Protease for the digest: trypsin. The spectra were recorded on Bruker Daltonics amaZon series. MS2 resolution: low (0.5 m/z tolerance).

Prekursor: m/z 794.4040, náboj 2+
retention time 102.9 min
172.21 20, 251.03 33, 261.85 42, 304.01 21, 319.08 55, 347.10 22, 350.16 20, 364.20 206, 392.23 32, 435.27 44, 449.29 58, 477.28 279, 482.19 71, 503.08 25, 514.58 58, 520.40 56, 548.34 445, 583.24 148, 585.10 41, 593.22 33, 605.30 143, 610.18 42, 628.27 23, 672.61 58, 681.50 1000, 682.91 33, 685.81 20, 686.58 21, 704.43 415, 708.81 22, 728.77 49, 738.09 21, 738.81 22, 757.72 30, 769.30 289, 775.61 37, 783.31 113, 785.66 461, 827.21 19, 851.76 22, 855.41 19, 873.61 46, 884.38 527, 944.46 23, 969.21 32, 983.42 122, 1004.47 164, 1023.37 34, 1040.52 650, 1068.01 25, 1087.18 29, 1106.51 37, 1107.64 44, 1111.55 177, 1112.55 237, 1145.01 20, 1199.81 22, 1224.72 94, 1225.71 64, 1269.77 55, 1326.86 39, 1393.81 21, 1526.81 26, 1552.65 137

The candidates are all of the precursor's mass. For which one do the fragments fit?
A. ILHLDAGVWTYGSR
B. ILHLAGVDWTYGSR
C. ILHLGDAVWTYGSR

It's B: ILHLAGVDWTYGSR.

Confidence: near certain
Fragment assignments:
- 319.08: y3
- 364.20: b3
- 449.29: a4
- 477.28: b4
- 482.19: y4
- 520.40: a5
- 548.34: b5
- 583.24: y5
- 605.30: b6
- 681.50: y12++
- 704.43: b7
- 738.09: y13++
- 769.30: y6
- 785.66: parent-H2O++
- 884.38: y7
- 983.42: y8
- 1023.37: y9-NH3
- 1040.52: y9
- 1106.51: b10
- 1111.55: y10
- 1224.72: y11
- 1225.71: y11 isotope
- 1269.77: b11